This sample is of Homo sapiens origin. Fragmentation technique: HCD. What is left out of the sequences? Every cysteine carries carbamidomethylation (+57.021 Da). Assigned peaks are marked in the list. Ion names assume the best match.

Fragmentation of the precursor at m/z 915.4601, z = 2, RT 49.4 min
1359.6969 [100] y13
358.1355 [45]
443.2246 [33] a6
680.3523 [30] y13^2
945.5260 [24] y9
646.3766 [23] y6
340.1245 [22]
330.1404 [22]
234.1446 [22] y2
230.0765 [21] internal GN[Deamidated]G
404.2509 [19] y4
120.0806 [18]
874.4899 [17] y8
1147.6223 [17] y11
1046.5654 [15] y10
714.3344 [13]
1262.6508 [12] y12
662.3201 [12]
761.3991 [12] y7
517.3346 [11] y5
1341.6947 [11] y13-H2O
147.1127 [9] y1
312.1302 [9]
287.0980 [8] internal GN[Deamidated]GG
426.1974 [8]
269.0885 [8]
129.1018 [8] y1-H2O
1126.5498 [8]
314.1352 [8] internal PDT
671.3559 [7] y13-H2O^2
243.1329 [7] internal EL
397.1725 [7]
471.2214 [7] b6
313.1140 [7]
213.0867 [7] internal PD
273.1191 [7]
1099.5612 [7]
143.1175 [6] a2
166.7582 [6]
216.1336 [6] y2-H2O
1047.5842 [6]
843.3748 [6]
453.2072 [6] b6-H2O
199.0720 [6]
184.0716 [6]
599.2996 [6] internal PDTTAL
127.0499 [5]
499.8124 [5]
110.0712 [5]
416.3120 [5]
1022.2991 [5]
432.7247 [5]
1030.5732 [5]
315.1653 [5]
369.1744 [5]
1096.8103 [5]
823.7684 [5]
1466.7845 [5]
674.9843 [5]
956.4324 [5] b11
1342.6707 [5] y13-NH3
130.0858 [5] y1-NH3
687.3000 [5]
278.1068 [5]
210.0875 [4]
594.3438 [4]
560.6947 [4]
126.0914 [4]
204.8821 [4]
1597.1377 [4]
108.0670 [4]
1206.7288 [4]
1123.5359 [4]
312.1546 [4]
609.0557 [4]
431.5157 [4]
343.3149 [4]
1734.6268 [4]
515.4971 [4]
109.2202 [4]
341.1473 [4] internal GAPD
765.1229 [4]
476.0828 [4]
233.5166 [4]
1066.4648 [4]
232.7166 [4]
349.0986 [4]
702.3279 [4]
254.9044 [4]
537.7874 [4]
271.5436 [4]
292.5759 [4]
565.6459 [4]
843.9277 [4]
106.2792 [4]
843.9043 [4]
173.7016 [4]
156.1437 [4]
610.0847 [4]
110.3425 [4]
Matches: {"IGN[Deamidated]GGAPDTTALDELGLSK": "99%"}
Modified residues: deamidation on N3
Formula: C77H128N20O31
Precursor mass error: +0.1 ppm
Protein match: Carbamoyl-phosphate synthase [ammonia], mitochondrial (CPS1, P31327)
Organism: Homo sapiens
Precursor neutral mass: 1828.906 Da
Order not shown by the fragments: I1-A6, G16-L17